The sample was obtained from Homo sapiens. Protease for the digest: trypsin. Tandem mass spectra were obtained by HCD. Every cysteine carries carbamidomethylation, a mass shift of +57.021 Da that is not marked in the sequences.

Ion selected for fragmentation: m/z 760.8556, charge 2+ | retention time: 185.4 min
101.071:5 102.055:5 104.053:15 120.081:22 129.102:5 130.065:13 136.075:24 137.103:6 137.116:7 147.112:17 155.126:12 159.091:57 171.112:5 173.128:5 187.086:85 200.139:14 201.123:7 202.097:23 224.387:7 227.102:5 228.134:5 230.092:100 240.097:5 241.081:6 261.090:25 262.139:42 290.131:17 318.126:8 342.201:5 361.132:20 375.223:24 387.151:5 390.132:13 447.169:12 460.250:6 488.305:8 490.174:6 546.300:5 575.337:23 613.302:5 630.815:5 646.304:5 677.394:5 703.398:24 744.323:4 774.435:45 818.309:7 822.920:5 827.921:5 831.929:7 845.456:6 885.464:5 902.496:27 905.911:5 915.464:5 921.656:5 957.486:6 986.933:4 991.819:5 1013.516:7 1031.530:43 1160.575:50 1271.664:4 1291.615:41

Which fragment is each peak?
101.071 (Q immonium) | 102.055 (E immonium) | 104.053 (M immonium) | 129.102 (y1-H2O) | 147.112 (y1) | 159.091 (W immonium) | 173.128 (internal SL-CO) | 201.123 (internal SL) | 202.097 (a1) | 230.092 (b1) | 261.090 (internal ME) | 262.139 (y2) | 342.201 (internal LID) | 361.132 (b2) | 375.223 (y3) | 387.151 (internal EEQ) | 390.132 (internal MEE) | 488.305 (y4) | 490.174 (b3) | 575.337 (y5) | 646.304 (y11 2+) | 703.398 (y6) | 774.435 (y7) | 818.309 (b6) | 885.464 (y8-NH3) | 902.496 (y8) | 1013.516 (y9-H2O) | 1031.530 (y9) | 1160.575 (y10) | 1291.615 (y11)

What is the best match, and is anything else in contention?
[+43.0058]-WMEEQAQSLIDK 99%

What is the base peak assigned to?
Peak m/z 230.092 -> b1: the first residue (W), charge 1+.

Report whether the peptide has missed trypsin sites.
Zero.

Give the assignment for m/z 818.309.
It is b6 at m/z 818.309: the first 6 residues (WMEEQA), charge 1+.